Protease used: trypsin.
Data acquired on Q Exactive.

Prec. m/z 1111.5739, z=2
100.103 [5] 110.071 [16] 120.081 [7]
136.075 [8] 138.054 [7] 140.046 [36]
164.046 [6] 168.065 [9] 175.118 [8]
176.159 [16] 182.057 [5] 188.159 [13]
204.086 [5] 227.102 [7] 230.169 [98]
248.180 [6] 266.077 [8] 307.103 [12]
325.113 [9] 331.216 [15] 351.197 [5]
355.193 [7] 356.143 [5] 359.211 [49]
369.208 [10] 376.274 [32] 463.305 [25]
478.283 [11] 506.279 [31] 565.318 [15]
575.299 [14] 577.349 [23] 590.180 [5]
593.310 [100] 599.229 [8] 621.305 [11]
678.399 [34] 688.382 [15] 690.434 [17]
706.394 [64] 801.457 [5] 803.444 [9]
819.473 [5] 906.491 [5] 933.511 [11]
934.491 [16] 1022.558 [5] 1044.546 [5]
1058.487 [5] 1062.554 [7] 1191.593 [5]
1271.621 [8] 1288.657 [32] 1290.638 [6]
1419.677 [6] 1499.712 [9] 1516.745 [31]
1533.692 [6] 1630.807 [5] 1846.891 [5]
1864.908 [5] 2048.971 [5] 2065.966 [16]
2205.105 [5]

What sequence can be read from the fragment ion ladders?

The precursor has m/z 1111.5739 and charge 2+, which gives a neutral mass of 2221.133 Da.

Beginning at water plus a proton (19.018), read the y ions from the C-terminus:
y1 376.274: +357.256 = K(+229.16)
y2 463.305: +87.031 = S
y3 577.349: +114.044 = N
y4 690.434: +113.085 = L/I
y5 819.473: +129.039 = E
y6 933.511: +114.038 = N
y7 1062.554: +129.043 = E
y8 1191.593: +129.039 = E
y9 1288.657: +97.064 = P
y11 1516.745: +228.088 = a mass that would fit M + P, or N + N
Delta mass, final y ion to intact peptide (MH+): 705.40 = a gap, not read here

Reading the b ions from the N-terminus, with a proton (1.007) as the start:
b1 359.211: +358.204 = E with the terminal +229.16
b2 506.279: +147.068 = F
b3 593.310: +87.031 = S
b4 706.394: +113.084 = L/I
b5 803.444: +97.050 = P
b6 934.491: +131.047 = M
b ion 1846.891: +912.400 = a gap, not read here
The last b ion falls 357.24 short of MH+ minus water, which corresponds to K(+229.16)

The match is the peptide (+229.16)-EFSLPMPEENELNSK(+229.16). Its calculated mass is 2221.134 Da. The ladders do not distinguish L from I.

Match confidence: 99%
Marked peaks:
- 120.081: Imm-F
- 227.102: internal-PE
- 230.169: intact tag
- 331.216: a(1)
- 356.143: internal-PEE
- 359.211: b(1)
- 376.274: y(1)
- 463.305: y(2)
- 478.283: a(2)
- 506.279: b(2)
- 565.318: a(3)
- 575.299: b(3)-H2O
- 577.349: y(3)
- 593.310: b(3)
- 599.229: internal-PEENE
- 678.399: a(4)
- 688.382: b(4)-H2O
- 690.434: y(4)
- 706.394: b(4)
- 801.457: y(5)-H2O
- 803.444: b(5)
- 819.473: y(5)
- 906.491: a(6)
- 933.511: y(6)
- 934.491: b(6)
- 1044.546: y(7)-H2O
- 1062.554: y(7)
- 1191.593: y(8)
- 1271.621: b(9)-H2O
- 1288.657: y(9)
- 1419.677: y(10)
- 1499.712: y(11)-NH3
- 1516.745: y(11)
- 1846.891: b(14)